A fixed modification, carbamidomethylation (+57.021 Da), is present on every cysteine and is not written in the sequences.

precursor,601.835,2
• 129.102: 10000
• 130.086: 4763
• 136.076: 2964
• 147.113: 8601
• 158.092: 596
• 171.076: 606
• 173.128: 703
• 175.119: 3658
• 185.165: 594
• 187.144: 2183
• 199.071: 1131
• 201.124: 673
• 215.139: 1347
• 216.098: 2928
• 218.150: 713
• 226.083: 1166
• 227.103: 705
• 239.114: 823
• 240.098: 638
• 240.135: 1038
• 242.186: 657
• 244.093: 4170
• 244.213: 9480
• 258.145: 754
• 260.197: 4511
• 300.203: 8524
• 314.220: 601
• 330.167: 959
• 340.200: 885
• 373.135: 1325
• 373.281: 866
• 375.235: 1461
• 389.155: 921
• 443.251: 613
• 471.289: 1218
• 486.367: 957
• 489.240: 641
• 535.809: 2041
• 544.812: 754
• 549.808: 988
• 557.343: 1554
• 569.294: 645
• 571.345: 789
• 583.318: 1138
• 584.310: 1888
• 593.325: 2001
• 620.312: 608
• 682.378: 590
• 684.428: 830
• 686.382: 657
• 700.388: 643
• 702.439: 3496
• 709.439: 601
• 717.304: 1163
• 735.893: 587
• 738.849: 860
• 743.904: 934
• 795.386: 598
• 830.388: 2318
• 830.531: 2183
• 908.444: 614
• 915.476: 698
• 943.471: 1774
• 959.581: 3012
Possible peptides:
1) NEEKTDLLLK (99%)
Modified residues: none; Molecular formula: C52H91N13O19; Theoretical neutral mass: 1201.6554 Da; Explained intensity: 55%; Bond coverage: 8 of 9; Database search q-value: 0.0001; Protein's organism: Entamoeba histolytica
Marked peaks: y1-H2O 129.102, y1-NH3 130.086, y1 147.113, a2 216.098, b2-H2O 226.083, EK-H2O internal 240.135, y2-H2O 242.186, b2 244.093, EK internal 258.145, y2 260.197, TDL internal 330.167, b3 373.135, y3 373.281, TDLL internal 443.251, y8-H2O++ 471.289, y4 486.367, y9-H2O++ 535.809, y9++ 544.812, prec-NH3++ 593.325, y6-H2O 684.428, y6 702.439, b6 717.304, b7 830.388, y7 830.531, a8 915.476, b8 943.471, y8 959.581

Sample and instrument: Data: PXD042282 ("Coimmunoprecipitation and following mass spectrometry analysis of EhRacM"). Sample source (organism): Entamoeba histolytica HM-1:IMSS. Sample details: strain: HM-1:IMSS; material: trophozoites; genotype: empty vector (pEhEx-HA mock); treatment: DSP crosslinking; medium: BIS medium; extract: anti-HA co-immunoprecipitation eluate. The proteins had been digested by trypsin. Acquisition was done on Orbitrap Fusion Lumos.